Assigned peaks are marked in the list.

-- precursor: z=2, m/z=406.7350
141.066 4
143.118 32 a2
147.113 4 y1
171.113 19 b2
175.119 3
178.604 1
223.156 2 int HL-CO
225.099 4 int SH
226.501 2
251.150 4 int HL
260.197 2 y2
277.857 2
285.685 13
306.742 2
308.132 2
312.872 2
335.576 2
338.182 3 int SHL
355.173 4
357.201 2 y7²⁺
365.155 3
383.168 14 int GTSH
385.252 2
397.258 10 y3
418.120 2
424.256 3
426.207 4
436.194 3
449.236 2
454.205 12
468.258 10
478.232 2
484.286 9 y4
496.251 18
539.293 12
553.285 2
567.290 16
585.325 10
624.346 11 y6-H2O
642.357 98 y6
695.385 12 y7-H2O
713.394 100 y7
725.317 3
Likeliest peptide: VAGTSHLK
Est. probability: 99%
PTMs: none
Molecular formula: C35H61N11O11
Calculated mass: 811.4552 Da
Bonds covered: 6 of 7
Order not shown by the fragments: G3-T4

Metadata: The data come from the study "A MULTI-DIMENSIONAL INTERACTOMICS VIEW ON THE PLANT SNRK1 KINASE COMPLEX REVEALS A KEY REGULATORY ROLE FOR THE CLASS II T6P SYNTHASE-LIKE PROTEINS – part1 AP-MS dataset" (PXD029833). Sample from Arabidopsis thaliana. Proteolytic enzyme: trypsin.